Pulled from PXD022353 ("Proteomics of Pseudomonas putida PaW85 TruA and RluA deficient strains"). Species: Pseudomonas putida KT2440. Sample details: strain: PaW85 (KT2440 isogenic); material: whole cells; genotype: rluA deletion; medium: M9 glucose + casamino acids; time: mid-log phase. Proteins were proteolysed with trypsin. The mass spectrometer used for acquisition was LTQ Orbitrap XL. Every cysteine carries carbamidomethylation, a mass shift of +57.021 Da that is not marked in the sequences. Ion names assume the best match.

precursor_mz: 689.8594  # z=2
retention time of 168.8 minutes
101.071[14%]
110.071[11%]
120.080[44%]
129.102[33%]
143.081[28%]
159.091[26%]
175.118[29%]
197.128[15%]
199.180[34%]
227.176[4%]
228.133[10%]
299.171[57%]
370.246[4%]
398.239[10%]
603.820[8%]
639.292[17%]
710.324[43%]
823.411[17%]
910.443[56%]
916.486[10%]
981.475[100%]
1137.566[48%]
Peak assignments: y1 175.118; y5 639.292; y6 710.324; y7 823.411; y8 910.443; y9 981.475; y11 1137.566; b2 143.081; b4 299.171; b5 398.239; a5 370.246; int AVG 228.133; immonium F 120.080
Best match: AAVGVASLAFEGMR
Estimated confidence: 99%
PTMs: none | Chemical formula: C60H99N17O18S | Calculated mass: 1377.7075 Da | Precursor error: -2.3 ppm | Bonds covered: 9 of 13 | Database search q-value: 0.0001 | Species: Pseudomonas putida | Residues the ladder does not order: F10-M13